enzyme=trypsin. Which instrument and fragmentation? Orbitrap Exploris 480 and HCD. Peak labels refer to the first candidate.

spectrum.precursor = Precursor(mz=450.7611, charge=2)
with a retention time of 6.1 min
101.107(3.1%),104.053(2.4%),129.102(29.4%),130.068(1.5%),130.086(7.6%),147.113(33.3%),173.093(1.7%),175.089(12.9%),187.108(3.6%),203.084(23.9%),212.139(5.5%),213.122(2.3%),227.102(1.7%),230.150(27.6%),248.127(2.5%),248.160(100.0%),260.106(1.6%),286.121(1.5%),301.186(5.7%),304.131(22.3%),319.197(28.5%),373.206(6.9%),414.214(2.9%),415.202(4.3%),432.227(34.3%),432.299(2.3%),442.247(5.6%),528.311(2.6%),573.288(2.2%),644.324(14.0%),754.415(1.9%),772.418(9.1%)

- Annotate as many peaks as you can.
  y1 +K at 147.11, y3 +PE at 373.21, y5 +AE at 573.29, y6 +A at 644.32, y7 +K at 772.42, b5 at 528.31, b7 +PE at 754.42, y1-18 at 129.10, y1-17 at 130.09, a1 at 101.11, prec-17(2+) at 442.25

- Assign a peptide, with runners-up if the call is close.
  #1 KKAAEPEK, probability 99%

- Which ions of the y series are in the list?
  y1, y3, y5, y6 and y7.